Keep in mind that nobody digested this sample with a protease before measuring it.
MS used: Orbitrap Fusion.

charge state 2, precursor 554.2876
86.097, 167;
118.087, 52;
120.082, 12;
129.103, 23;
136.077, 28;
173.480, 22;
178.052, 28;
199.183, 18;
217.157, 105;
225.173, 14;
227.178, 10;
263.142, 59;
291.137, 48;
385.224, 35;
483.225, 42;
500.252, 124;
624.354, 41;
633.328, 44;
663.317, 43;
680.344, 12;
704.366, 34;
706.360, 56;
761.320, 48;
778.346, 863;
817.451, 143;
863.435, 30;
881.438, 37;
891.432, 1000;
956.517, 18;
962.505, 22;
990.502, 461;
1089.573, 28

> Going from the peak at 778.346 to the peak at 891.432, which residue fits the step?
Here the gap is 113.086, a match for leucine or isoleucine (L/I) with its residue mass of 113.084.

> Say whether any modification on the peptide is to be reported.
No, none.

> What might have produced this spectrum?
  RIDDYDIVV, probability 0.99

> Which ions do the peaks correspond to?
86.097 = immonium L/I, 118.087 = y1, 136.077 = immonium Y, 217.157 = y2, 385.224 = b3, 483.225 = b4-NH3, 500.252 = b4, 663.317 = b5, 761.320 = b6-NH3, 778.346 = b6, 863.435 = a7, 891.432 = b7, 962.505 = a8, 990.502 = b8